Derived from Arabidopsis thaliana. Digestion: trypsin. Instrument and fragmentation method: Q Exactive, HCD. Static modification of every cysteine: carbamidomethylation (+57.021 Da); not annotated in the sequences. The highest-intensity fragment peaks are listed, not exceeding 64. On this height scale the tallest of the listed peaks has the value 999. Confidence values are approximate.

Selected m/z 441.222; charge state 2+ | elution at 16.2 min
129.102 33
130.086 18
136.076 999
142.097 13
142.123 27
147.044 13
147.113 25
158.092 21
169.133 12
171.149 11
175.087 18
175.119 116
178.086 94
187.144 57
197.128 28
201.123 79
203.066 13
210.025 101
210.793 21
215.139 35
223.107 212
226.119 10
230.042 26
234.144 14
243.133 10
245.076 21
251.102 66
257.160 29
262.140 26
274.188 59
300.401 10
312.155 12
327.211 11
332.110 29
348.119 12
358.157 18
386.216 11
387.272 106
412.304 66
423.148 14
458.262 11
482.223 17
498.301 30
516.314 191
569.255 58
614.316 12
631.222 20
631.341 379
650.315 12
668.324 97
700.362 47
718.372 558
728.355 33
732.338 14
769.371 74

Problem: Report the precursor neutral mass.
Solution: With 1.00728 as the proton mass, (m/z − 1.00728) × 2 = 880.429 Da.

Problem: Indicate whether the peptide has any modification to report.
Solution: Negative.

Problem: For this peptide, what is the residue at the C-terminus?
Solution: The residue is arginine (R).

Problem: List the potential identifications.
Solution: YSDEIVR
How sure: near certain, 99%

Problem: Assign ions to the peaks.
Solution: imm(Y) (136.076), y1-NH3 (158.092), y1 (175.119), internal SD (203.066), a2 (223.107), internal EI (243.133), internal DE (245.076), b2 (251.102), y2-NH3 (257.160), y2 (274.188), internal SDE (332.110), b3-H2O (348.119), y3 (387.272), y4-H2O (498.301), y4 (516.314), y5-NH3 (614.316), y5 (631.341), y6-H2O (700.362), y6 (718.372)
Probably mixed in: ITVSGYDK [z=2] - y1 (147.113), b2 (215.139), y2 (262.140), b5 (458.262), y4 (482.223), y5 (569.255), y6 (668.324), y7 (769.371)